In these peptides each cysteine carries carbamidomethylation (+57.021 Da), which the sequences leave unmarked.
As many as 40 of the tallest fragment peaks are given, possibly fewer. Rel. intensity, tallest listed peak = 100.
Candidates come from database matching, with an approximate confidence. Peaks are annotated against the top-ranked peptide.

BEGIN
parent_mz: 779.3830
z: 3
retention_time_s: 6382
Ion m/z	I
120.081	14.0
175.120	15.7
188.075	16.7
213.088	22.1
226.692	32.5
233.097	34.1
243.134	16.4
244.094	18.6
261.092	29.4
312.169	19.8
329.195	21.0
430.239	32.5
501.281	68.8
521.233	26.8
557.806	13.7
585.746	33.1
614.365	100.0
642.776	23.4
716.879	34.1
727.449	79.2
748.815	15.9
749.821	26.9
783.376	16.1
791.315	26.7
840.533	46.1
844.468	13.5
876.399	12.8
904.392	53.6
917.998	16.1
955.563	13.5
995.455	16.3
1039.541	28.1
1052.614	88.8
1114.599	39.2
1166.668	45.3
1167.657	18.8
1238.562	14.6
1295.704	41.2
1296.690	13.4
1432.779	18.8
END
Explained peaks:
- y6, 614.37
- y10, 1052.61
- y7, 727.45
- y5, 501.28
- b8, 904.39
- y8, 840.53
- y11, 1166.67
- y12, 1295.70
- y13^2+, 716.88
- b10^2+, 585.75
- y4, 430.24
- y19^2+, 1039.54
- b9^2+, 521.23
- b7, 791.32
- b11^2+, 642.78
- PD internal, 213.09
- y3, 329.20
- y3-17, 312.17
- y13, 1432.78
- DQ internal, 244.09
- y17^2+, 918.00
- b13^2+, 748.82
- y1, 175.12
- Imm-F, 120.08
- y9, 955.56
- y16^2+, 844.47
- a8, 876.40
Peptide matches:
* M[Oxidation]E[Dehydrated]DQFAALHENPDIIIATPGR 0.75
* M[Oxidation]ED[Dehydrated]QFAALHENPDIIIATPGR 0.15
Source protein: ATP-dependent RNA helicase DDX54 (DDX54, Q8TDD1)
Location: 206-226
Protein's organism: Homo sapiens
Precursor neutral mass: 2335.127 Da

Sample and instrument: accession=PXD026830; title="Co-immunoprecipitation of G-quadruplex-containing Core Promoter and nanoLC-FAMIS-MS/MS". The sample analysed here came from Homo sapiens. Experimental condition: strain: HEK293T; material: nuclear extract; extract: pull-down with biotinylated G4-containing core promoter DNA; treatment: vehicle (DMSO). The protease here was trypsin. The fragmentation method was HCD, and the measurements were made on Orbitrap Exploris 480.